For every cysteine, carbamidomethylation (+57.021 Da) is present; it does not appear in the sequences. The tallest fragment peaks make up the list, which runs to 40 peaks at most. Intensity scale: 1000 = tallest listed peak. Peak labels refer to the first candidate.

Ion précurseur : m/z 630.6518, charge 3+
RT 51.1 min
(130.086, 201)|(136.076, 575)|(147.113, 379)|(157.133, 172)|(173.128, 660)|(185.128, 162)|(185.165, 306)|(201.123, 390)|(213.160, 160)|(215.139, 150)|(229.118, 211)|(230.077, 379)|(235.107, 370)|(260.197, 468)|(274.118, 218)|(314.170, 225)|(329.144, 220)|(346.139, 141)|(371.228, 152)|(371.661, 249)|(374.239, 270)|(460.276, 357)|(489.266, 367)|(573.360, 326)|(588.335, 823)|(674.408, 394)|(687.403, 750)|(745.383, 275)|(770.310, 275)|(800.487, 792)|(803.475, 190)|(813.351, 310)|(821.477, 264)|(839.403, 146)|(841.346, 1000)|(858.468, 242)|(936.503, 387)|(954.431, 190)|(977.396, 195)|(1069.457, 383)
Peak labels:
y_1 +K	147.113
y_2 +I	260.197
y_4 +AE	460.276
y_5 +L	573.360
y_6 +T	674.408
y_7 +F	821.477
y_8 +D	936.503
b_6	770.310
b_7 +A	841.346
b_8 +I	954.431
b_9 +D	1069.457
y_1-NH3	130.086
y_3-H2O	371.228
a_7	813.351
AI-CO internal	157.133
AI internal	185.128
ID-CO internal	201.123
TL internal	215.139
ID internal	229.118
YA internal	235.107
LAE internal	314.170
imm. Y	136.076
Peptide call: DDGRYYAIDFTLAEIK - fairly confident, 90%
Modified residues: none; Theoretical neutral mass: 1888.9207 Da; Precursor mass error: +6.8 ppm; Share of listed intensity explained: 53%; Bonds covered: 9 of 15; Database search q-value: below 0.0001; Protein match: glycerophosphodiester phosphodiesterase (glpQ, B6EMY9); Species: Aliivibrio salmonicida; Precursor neutral mass: 1888.934 Da; Order not fixed by the main ion series: D1-Y6, A13-E14

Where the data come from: Source organism: Aliivibrio salmonicida LFI1238. The study tests whether the fish pathogen Aliivibrio salmonicida LFI1238 can degrade and use chitin despite gene decay in its chitinolytic pathway. Proteomics was done on cultures grown on beta-chitin as the sole carbon source, split into supernatant, cell pellet and substrate-bound fractions, to detect the chitinase and lytic polysaccharide monooxygenases. Sample details: strain: LFI1238; medium: minimal medium with 1% beta-chitin as sole carbon source; time: mid-exponential phase. Peptides were produced with trypsin as the protease. Instrument: Q Exactive (fragmentation by HCD).